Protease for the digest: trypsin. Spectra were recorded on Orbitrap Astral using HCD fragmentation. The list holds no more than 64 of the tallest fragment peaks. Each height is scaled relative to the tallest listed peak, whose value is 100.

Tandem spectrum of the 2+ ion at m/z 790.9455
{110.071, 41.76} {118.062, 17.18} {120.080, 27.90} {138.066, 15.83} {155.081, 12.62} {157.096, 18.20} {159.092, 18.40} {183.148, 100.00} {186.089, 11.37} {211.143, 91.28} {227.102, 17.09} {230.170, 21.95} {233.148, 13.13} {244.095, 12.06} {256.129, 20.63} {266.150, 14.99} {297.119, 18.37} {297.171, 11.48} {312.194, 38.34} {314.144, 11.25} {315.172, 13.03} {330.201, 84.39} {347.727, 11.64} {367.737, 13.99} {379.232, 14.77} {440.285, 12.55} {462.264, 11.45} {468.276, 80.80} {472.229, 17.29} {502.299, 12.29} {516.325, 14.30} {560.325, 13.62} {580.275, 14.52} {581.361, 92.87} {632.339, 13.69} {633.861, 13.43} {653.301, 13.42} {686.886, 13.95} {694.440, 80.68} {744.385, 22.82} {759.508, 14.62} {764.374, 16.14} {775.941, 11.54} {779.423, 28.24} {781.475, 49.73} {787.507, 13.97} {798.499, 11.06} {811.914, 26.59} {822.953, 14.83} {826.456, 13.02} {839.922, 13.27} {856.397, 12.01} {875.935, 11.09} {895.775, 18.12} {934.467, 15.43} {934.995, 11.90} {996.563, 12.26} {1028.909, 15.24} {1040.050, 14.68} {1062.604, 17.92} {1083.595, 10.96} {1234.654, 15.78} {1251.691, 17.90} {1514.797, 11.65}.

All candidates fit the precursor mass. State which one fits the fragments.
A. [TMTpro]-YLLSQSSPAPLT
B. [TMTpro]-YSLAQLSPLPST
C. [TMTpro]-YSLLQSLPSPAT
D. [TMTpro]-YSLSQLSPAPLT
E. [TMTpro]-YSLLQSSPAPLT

A. The counts of b and y ions that match are 9 for A, 1 for B, 3 for C, 7 for D and 7 for E.

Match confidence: 0.99
Peak identities:
ion	m/z
y2	233.148
internal-SPA	256.129
internal-PAP	266.150
y3-H2O	312.194
y3	330.201
internal-PAPL	379.232
a1	440.285
b1	468.276
b2	581.361
b3	694.440
b4	781.475
b6	996.563
b7	1083.595
b9-NH3	1234.654
b9	1251.691